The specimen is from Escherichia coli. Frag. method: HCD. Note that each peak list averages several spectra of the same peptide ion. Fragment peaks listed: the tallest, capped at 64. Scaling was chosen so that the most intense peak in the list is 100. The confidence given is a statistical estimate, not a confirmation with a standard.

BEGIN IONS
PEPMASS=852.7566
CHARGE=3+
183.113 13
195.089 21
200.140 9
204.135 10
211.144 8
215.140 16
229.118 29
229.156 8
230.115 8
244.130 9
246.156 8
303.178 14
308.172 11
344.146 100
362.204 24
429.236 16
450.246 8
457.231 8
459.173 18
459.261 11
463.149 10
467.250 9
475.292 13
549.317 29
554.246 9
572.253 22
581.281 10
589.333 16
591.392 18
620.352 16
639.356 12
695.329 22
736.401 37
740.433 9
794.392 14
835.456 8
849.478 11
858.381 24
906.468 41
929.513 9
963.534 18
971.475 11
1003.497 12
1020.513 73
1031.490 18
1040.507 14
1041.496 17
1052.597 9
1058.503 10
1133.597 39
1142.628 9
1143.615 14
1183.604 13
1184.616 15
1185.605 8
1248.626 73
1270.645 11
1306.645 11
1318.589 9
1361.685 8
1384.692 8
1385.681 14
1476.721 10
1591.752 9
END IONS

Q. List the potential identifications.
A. GHLAAMNYLSIN(deam)SGYNIFNLGTGK 99%

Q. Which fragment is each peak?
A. y(7) 736.401, b(8) 858.381, y(4) 362.204, b(7) 695.329, b(2) 195.089, y(9) 963.534, b(19)++ 1041.496, internal LSIN(deam) 429.236, y(6) 589.333, y(11) isotope 1184.616, y(13) 1385.681, b(10)-H2O 1040.507, y(5) 475.292, y(11) 1183.604, b(9) 971.475, y(12) 1270.645, y(8) 849.478, b(3) 308.172, b(6) 581.281, b(10) 1058.503, y(2) 204.135, b(5) 450.246, y(11) 2nd isotope 1185.605

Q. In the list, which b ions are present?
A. b2, b3, b5, b6, b7, b8, b9, b10 and b19.

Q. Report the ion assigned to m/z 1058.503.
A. The peak at m/z 1058.503 is b(10): the first 10 residues (GHLAAMNYLS), charge 1+.